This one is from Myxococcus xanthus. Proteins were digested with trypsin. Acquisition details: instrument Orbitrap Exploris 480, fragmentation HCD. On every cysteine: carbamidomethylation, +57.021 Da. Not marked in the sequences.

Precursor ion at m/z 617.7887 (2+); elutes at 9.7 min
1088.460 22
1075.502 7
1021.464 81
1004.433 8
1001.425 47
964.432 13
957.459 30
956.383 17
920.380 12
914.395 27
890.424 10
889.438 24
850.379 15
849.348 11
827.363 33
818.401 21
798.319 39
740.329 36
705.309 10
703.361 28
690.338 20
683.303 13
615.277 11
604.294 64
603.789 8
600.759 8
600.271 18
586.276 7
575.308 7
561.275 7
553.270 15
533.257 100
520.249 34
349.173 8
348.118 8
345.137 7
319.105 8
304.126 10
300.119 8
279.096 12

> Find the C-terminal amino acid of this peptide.
Residue: lysine (K).

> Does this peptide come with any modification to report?
Yes. Modification entry: oxidation on M5.

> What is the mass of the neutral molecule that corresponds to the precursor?
It is 1233.563 Da, since (m/z − 1.00728) × 2 gives that value.

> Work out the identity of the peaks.
int. PSD 300.119, int. GNM[Oxidation] 319.105, y3 349.173, y5 533.257, y6-H2O 586.276, y6 604.294, y7 703.361, y10-CH4SO 957.459, y9 964.432, b10 1001.425, y10-NH3 1004.433, y10 1021.464, b11 1088.460

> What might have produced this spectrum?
{"NVGNM[Oxidation]VAPSDSK": "99%"}
Looks chimeric with: ASGEAQDETGLR (2+), giving y6 690.338, y7 818.401, y8 889.438, y10 1075.502